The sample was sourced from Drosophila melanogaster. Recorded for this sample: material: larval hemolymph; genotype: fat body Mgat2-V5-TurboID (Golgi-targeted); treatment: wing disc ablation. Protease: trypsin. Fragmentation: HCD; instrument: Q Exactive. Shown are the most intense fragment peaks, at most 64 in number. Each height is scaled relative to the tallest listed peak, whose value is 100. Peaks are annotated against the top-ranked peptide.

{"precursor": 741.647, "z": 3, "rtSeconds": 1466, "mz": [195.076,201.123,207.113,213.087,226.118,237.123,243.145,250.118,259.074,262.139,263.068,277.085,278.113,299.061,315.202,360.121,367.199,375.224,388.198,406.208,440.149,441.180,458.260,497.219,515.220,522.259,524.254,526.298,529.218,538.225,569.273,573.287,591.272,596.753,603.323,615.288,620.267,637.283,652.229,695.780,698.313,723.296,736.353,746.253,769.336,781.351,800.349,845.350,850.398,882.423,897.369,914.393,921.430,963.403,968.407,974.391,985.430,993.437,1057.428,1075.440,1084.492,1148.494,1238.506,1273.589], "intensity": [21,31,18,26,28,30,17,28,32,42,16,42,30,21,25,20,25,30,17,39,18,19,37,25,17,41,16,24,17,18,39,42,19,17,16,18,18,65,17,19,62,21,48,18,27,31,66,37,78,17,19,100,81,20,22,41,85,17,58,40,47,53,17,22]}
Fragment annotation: 262.139 is y2 +DK; 375.224 is y3 +L; 522.259 is y4 +M(ox); 637.283 is y5 +D; 800.349 is y6 +Y; 914.393 is y7 +N; 985.430 is y8 +A; 1148.494 is y9 +Y; 243.145 is b2 +KN; 406.208 is b3 +Y; 569.273 is b4 +Y; 698.313 is b5 +E; 845.350 is b6 +M(ox); 974.391 is b7 +E; 1075.440 is b8 +T; 538.225 is b8(2+); 1238.506 is b9 +Y; 458.260 is y4-CH4SO; 573.287 is y5-CH4SO; 736.353 is y6-CH4SO; 850.398 is y7-CH4SO; 897.369 is y7-NH3; 921.430 is y8-CH4SO; 968.407 is y8-NH3; 1084.492 is y9-CH4SO; 226.118 is b2-NH3; 388.198 is b3-H2O; 781.351 is b6-CH4SO; 1057.428 is b8-H2O; 529.218 is b8-H2O(2+); 250.118 is internal-NY-CO; 259.074 is internal-EM(ox)-H2O; 263.068 is internal-DM(ox); 277.085 is internal-EM(ox); 278.113 is internal-NY; 440.149 is internal-YEM(ox); 441.180 is internal-NYY
Likeliest peptide: KNYYEM(ox)ETYANYDM(ox)LDK [0.99]
PTMs: oxidation on M6 and oxidation on M14
Formula: C97H139N21O35S2
Calculated monoisotopic mass: 2221.9184 Da
Source protein: Larval serum protein 1 beta chain (Lsp1beta, P11996)
Residues: 379-395
Precursor neutral mass: 2221.919 Da
Stretches of unproven order: K1-N2, D16-K17